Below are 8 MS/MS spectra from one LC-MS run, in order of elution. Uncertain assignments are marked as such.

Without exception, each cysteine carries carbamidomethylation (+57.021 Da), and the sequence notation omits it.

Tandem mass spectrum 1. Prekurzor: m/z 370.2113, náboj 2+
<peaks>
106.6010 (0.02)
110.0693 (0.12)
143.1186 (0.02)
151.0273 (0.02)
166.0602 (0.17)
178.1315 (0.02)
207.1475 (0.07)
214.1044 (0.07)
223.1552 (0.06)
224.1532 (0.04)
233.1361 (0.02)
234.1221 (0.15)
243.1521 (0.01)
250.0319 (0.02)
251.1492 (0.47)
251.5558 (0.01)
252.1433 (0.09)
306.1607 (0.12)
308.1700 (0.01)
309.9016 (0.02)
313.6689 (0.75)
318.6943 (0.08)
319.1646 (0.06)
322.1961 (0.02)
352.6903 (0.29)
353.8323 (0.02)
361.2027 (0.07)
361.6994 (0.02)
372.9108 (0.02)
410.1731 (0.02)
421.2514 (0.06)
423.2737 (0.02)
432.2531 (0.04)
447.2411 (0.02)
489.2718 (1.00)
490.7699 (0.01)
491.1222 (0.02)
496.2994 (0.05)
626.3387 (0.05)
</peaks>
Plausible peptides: {"LHGLSGR": "95%"}
Mods: none; Precursor error: -7.6 ppm; Bonds covered: 4 of 6; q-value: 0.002; Neutral mass: 738.408 Da; Order not shown by the fragments: S5-R7
Fragment matches: {"110.0693": "immonium H", "223.1552": "a2", "233.1361": "b2-H2O", "251.1492": "b2", "308.1700": "b3", "313.6689": "y6 2+", "319.1646": "y3", "361.2027": "p-H2O 2+", "361.6994": "p-NH3 2+", "421.2514": "b4", "432.2531": "y4", "489.2718": "y5", "626.3387": "y6"}

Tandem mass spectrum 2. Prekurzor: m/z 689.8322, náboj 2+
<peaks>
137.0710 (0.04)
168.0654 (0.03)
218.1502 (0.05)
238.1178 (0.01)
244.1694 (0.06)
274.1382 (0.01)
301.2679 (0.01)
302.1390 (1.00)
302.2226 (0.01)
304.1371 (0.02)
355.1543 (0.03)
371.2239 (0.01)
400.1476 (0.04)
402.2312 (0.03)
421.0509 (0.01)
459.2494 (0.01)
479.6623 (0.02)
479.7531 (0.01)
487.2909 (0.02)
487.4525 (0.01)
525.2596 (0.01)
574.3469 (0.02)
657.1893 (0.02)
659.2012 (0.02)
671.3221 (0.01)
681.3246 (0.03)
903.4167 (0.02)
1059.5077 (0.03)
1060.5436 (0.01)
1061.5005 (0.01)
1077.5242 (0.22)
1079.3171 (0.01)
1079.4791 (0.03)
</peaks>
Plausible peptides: {"ESGGFKPESGSPAK with an M+1 precursor": "60%"}
Neutral mass: 1377.650 Da (M+1 peak)
Fragment matches: {"218.1502": "y2", "402.2312": "y4", "459.2494": "y5"}

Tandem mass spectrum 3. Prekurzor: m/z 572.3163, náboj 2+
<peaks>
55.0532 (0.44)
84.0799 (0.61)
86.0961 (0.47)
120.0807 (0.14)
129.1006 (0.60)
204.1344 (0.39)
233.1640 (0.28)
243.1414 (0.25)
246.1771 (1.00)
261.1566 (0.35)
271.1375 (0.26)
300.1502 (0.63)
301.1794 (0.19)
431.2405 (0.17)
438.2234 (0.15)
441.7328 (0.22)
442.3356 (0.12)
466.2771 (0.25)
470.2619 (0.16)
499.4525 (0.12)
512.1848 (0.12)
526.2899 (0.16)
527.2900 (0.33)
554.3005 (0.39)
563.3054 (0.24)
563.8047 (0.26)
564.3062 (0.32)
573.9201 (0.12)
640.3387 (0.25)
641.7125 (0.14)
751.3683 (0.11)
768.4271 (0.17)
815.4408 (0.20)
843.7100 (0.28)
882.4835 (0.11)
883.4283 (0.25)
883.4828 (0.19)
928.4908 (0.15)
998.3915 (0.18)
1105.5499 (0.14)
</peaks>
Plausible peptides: {"FLNKNPAGPGK with an M+1 precursor": "99%"}
Mods: none; Bonds covered: 5 of 10; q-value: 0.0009; Neutral mass: 1142.618 Da (M+1 peak); Order not shown by the fragments: F1-L2, P6-P9, G10-K11
Fragment matches: {"84.0799": "immonium K-NH3", "86.0961": "immonium L/I", "120.0807": "immonium F", "129.1006": "y1-H2O", "204.1344": "y2", "233.1640": "a2", "261.1566": "b2", "470.2619": "b9 2+", "526.2899": "y6", "527.2900": "y6 M+1", "563.3054": "p-NH3 2+", "563.8047": "p-NH3 2+ M+1", "564.3062": "p-NH3 2+ M+2", "640.3387": "y7", "768.4271": "y8", "882.4835": "y9", "883.4828": "y9 M+1"}

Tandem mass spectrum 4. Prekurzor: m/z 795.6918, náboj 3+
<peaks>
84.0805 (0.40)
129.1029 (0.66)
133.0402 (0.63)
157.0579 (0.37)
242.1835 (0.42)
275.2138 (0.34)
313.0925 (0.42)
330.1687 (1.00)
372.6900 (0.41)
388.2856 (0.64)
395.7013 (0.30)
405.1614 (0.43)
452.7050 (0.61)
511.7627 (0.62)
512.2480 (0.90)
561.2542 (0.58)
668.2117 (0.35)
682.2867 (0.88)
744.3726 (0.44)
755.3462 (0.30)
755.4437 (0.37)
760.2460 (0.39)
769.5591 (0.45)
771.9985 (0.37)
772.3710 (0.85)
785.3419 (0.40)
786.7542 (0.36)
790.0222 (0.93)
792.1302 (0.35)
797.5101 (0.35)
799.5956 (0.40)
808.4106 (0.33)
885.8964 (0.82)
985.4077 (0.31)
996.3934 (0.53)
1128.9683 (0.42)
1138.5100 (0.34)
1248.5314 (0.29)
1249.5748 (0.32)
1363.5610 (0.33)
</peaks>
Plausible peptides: {"CLRGEGVCSTQN(+0.98)SQQCMLKK": "50%"}
Neutral mass: 2384.054 Da
Fragment matches: {"84.0805": "immonium K-NH3", "129.1029": "y1-H2O", "133.0402": "a1", "388.2856": "y3", "395.7013": "y6-NH3 2+", "405.1614": "CML internal", "511.7627": "y8 2+", "682.2867": "b12 2+", "744.3726": "a7", "755.3462": "b7-NH3", "772.3710": "b7", "790.0222": "p-NH3 3+", "1248.5314": "b11", "1363.5610": "b12"}

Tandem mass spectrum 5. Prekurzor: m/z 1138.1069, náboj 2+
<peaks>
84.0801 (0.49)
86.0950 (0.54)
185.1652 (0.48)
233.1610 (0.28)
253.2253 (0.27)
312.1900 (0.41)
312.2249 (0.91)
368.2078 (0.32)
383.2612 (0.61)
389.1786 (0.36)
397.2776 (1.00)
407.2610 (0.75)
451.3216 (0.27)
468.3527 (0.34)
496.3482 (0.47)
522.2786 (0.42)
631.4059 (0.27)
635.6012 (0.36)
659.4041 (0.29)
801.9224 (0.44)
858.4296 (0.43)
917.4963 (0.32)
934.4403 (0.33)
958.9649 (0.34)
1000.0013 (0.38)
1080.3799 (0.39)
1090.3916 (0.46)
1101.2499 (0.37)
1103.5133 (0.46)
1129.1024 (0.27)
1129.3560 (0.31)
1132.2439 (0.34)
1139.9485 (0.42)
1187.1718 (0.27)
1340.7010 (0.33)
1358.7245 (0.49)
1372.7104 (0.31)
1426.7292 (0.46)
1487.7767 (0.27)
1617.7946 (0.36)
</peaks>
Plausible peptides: {"KILCSSPELTSAANPPLFAEK with an M+2 precursor": "55%"}
Neutral mass: 2274.199 Da (M+2 peak)
Fragment matches: {"84.0801": "immonium K-NH3", "86.0950": "immonium L/I", "1340.7010": "b13-H2O", "1358.7245": "b13", "1487.7767": "y14"}

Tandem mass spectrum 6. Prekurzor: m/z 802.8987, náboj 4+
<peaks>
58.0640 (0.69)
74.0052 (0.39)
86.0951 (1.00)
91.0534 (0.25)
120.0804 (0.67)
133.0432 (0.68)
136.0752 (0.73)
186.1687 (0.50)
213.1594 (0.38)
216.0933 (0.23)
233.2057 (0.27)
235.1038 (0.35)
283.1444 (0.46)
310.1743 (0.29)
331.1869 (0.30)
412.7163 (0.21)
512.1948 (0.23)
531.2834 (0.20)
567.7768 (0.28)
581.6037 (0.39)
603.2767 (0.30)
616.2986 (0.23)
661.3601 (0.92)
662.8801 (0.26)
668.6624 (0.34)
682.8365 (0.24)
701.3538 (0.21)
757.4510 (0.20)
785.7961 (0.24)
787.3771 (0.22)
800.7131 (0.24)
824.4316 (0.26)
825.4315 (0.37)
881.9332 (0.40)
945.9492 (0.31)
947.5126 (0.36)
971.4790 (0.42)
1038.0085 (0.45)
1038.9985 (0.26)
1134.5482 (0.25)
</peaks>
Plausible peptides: {"EGIHAQQKEPMIGVN(+0.98)QELAYFYPELFR": "20%", "EGIHAQ(+0.98)QKEPMIGVNQELAYFYPELFR": "10%", "EGIHAQQKEPMIGVNQ(+0.98)ELAYFYPELFR": "10%", "EGIHAQQ(+0.98)KEPMIGVNQELAYFYPELFR": "10%"}
Too few site-determining ions to place the modification firmly.
Neutral mass: 3207.566 Da
Fragment matches under the best match: {"86.0951": "immonium L/I", "120.0804": "immonium F", "136.0752": "immonium Y", "331.1869": "y5 2+", "412.7163": "y6 2+", "567.7768": "y8 2+", "616.2986": "b11-H2O 2+", "661.3601": "y5", "668.6624": "b18 3+", "701.3538": "b13-H2O 2+", "824.4316": "y6", "945.9492": "b17 2+", "971.4790": "y16-H2O 2+", "1038.0085": "b19 2+", "1134.5482": "y8"}

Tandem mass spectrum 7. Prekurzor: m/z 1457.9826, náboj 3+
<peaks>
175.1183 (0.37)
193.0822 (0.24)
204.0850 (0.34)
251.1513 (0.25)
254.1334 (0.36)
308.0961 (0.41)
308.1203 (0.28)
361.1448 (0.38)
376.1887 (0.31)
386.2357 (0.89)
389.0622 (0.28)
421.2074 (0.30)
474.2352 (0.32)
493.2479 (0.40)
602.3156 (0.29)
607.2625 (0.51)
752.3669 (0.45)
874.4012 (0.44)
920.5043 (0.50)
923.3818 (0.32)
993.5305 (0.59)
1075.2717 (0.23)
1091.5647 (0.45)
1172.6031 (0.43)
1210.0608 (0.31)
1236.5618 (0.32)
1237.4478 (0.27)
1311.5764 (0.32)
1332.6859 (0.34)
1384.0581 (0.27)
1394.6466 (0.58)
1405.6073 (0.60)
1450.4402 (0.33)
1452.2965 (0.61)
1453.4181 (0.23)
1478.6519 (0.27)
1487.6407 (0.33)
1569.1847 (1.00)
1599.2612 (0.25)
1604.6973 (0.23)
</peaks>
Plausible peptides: {"GYSLADWVCLAYYTSGFNTAAVDHEADGSTNN(+0.98)GIFQVNSR": "60%", "GYSLADWVCLAYYTSGFNTAAVDHEADGSTN(+0.98)NGIFQVNSR": "15%", "GYSLADWVCLAYYTSGFNTAAVDHEADGSTNNGIFQ(+0.98)VNSR": "10%"}
Too few site-determining ions to place the modification firmly.
Neutral mass: 4370.926 Da
Fragment matches under the best match: {"175.1183": "y1", "308.1203": "b3", "376.1887": "y3", "421.2074": "b4", "474.2352": "b5-H2O", "607.2625": "b6", "874.4012": "b8-H2O", "920.5043": "y8", "1236.5618": "b11", "1311.5764": "y25 2+", "1394.6466": "y13", "1405.6073": "y27 2+", "1452.2965": "p-NH3 3+", "1478.6519": "y28-NH3 2+"}

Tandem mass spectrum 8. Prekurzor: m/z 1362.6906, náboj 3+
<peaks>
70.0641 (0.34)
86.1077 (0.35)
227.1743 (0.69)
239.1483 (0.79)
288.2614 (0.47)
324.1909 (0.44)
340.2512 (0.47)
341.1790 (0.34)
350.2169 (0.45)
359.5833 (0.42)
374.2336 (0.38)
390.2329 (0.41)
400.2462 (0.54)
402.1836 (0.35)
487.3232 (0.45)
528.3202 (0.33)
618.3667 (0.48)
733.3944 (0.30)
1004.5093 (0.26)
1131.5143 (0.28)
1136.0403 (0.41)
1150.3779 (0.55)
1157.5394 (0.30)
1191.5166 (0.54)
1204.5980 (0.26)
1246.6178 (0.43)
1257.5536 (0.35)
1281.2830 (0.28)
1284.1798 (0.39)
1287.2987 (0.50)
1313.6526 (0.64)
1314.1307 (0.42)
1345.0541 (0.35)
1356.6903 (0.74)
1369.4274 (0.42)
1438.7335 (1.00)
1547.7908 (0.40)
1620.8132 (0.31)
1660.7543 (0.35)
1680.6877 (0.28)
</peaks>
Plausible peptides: unassigned
Neutral mass: 4085.050 Da

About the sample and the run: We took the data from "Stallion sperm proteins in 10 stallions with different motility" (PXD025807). Source organism: Equus caballus. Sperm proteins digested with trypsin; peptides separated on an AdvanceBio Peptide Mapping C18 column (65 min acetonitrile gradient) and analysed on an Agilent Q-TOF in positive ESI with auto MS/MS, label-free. Recorded for this sample: material: spermatozoa; method: reversed-phase UHPLC, positive ESI, Q-TOF, auto MS/MS, label-free. The protein sample was treated with trypsin for digestion. Ion dissociation was performed by CID.